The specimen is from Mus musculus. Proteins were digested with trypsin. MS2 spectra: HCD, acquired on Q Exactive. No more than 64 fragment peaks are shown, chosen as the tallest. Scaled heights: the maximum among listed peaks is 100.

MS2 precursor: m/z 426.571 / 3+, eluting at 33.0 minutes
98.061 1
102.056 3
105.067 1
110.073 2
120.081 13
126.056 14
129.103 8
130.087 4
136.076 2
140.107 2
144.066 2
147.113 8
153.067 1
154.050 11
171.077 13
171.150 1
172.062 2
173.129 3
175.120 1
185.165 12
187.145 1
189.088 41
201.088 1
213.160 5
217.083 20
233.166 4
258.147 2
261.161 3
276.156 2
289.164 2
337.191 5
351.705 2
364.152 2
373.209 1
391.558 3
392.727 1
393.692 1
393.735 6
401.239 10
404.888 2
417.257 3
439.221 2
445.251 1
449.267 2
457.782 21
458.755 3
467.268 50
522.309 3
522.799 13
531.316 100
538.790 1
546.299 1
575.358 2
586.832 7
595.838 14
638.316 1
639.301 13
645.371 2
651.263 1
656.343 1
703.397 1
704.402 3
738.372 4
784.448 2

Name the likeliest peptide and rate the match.
  SEFLVRENRK 99%

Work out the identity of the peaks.
- 102.056: E immonium
- 120.081: F immonium
- 129.103: y1-H2O
- 130.087: y1-NH3
- 147.113: y1
- 185.165: internal-LV-CO
- 189.088: a2
- 213.160: internal-LV
- 217.083: b2
- 233.166: internal-FL-CO
- 261.161: internal-FL
- 351.705: y5²⁺
- 364.152: b3
- 392.727: y6-NH3²⁺
- 401.239: y6²⁺
- 417.257: y3
- 449.267: y7-NH3²⁺
- 457.782: y7²⁺
- 522.309: y8-H2O²⁺
- 522.799: y8-NH3²⁺
- 531.316: y8²⁺
- 546.299: y4
- 586.832: y9-H2O²⁺
- 595.838: y9²⁺
- 784.448: y6-NH3